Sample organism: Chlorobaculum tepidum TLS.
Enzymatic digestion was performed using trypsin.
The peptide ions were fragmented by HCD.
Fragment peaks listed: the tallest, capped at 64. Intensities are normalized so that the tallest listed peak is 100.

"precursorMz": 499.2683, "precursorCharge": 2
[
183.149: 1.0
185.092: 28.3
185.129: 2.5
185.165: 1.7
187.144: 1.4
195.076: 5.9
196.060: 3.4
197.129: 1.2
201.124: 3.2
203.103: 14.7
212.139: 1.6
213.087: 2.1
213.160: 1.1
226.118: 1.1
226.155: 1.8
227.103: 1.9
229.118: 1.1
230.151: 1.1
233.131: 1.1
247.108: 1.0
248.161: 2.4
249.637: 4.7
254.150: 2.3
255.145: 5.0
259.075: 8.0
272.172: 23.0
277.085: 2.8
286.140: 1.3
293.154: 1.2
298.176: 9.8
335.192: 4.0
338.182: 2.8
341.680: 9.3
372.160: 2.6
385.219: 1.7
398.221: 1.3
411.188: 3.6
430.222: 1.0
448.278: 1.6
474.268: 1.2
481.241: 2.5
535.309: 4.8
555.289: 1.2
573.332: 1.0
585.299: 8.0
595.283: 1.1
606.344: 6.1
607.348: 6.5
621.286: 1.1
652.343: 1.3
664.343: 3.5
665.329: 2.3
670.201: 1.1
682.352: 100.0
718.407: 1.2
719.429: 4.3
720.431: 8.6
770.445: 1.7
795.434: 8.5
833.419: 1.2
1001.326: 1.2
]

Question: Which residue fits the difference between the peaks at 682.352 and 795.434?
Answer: It works out to 113.082, which fits leucine or isoleucine (L/I) (residue mass 113.084).

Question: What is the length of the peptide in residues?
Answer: 9 residues in total.

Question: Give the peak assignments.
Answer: 272.172 is y2, 249.637 is y4++, 585.299 is y5, 293.154 is y5++, 682.352 is y6, 341.680 is y6++, 795.434 is y7, 398.221 is y7++, 203.103 is b2, 255.145 is y2-NH3, 481.241 is y4-NH3, 664.343 is y6-H2O, 665.329 is y6-NH3, 185.092 is b2-H2O, 298.176 is b3-H2O, 227.103 is int PE, 411.188 is int PSPE

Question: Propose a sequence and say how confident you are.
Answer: TTIPSPEPR
Certainty: very high
Probable co-eluting peptide: EM[Oxidation]LASLSTK (2+), giving 248.161 is y2, 277.085 is b2, 335.192 is y3, 448.278 is y4, 535.309 is y5, 606.344 is y6, 719.429 is y7